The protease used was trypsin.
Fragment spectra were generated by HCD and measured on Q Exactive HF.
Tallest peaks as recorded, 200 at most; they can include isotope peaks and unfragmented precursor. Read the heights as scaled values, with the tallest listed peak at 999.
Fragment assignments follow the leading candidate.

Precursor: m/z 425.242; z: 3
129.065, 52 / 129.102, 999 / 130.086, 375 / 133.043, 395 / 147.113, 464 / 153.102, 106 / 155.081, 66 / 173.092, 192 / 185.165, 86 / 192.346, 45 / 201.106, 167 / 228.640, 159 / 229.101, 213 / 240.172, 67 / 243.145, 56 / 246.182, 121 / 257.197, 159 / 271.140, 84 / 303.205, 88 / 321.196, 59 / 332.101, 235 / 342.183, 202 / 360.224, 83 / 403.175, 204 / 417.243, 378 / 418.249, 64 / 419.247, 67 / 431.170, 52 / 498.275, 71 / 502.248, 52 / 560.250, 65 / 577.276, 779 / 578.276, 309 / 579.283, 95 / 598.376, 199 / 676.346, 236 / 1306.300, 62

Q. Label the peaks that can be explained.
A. b2 2+ 129.10 | y1-NH3 130.09 | immonium C(cam) 133.04 | y1 147.11 | int(PM-CO) 201.11 | int(PM) 229.10 | b2-NH3 240.17 | b4 2+ 243.15 | y2 246.18 | b2 257.20 | int(GGGV) 271.14 | y3 303.21 | int(C(cam)GGG) 332.10 | int(PML) 342.18 | y4 360.22 | y5 417.24 | y5 13C 418.25 | y6-NH3 560.25 | y6 577.28 | y6 13C 578.28 | y6 13C2 579.28 | b5 598.38 | y7 676.35

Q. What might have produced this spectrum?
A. KKPMLVC(cam)GGGVK
Match confidence: 99%

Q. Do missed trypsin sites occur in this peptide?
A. 1: after K1.